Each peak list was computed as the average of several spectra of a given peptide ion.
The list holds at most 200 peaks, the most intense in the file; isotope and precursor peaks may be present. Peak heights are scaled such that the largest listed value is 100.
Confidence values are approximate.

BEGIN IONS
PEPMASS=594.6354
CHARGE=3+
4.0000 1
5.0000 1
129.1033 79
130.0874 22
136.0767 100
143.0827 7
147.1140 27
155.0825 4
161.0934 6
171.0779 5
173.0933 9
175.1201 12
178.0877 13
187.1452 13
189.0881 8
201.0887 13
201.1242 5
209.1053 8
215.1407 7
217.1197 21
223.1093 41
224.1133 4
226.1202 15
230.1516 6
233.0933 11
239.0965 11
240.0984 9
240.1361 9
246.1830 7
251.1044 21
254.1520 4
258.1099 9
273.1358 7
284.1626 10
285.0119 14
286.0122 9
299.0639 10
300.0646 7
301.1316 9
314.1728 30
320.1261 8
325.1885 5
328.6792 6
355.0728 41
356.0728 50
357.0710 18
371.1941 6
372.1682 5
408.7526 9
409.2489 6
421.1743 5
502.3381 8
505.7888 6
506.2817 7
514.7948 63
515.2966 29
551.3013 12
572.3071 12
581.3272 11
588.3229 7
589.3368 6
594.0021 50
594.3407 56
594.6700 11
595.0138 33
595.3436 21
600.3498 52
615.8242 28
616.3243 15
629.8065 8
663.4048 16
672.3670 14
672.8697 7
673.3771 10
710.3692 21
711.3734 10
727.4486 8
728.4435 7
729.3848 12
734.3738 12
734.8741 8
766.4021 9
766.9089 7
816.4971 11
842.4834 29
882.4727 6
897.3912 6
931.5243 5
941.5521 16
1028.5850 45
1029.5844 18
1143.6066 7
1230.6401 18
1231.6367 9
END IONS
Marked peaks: 147.1140 -> y(1); 246.1830 -> y(2); 502.3381 -> y(4); 816.4971 -> y(7); 408.7526 -> y(7)++; 931.5243 -> y(8); 1028.5850 -> y(9); 514.7948 -> y(9)++; 1143.6066 -> y(10); 572.3071 -> y(10)++; 1230.6401 -> y(11); 615.8242 -> y(11)++; 672.3670 -> y(12)++; 766.4021 -> y(14)++; 251.1044 -> b(2); 129.1033 -> y(1)-H2O; 130.0874 -> y(1)-NH3; 505.7888 -> y(9)-H2O++; 506.2817 -> y(9)-NH3++; 233.0933 -> b(2)-H2O; 320.1261 -> b(3)-H2O; 421.1743 -> b(4)-H2O; 223.1093 -> a(2); 161.0934 -> internal-ST-CO; 171.0779 -> internal-ST-H2O; 187.1452 -> internal-TI-CO; 189.0881 -> internal-ST; 201.1242 -> internal-IS; 215.1407 -> internal-TI; 136.0767 -> imm(Y); 224.1133 -> a(2) 13C; 409.2489 -> y(7)++ 13C; 515.2966 -> y(9)++ 13C; 616.3243 -> y(11)++ 13C; 672.8697 -> y(12)++ 13C; 673.3771 -> y(12)++ 13C2; 766.9089 -> y(14)++ 13C; 1029.5844 -> y(9) 13C; 1231.6367 -> y(11) 13C
Match: YSSTISDPDTNVKQVK (near certain)
Elemental formula: C76H124N20O29
Calculated mass: 1780.8843 Da
Intensity explained: 47%
Bond coverage: 10 of 15
Species: Escherichia coli

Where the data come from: This sample is of Escherichia coli origin. Frag. method: HCD.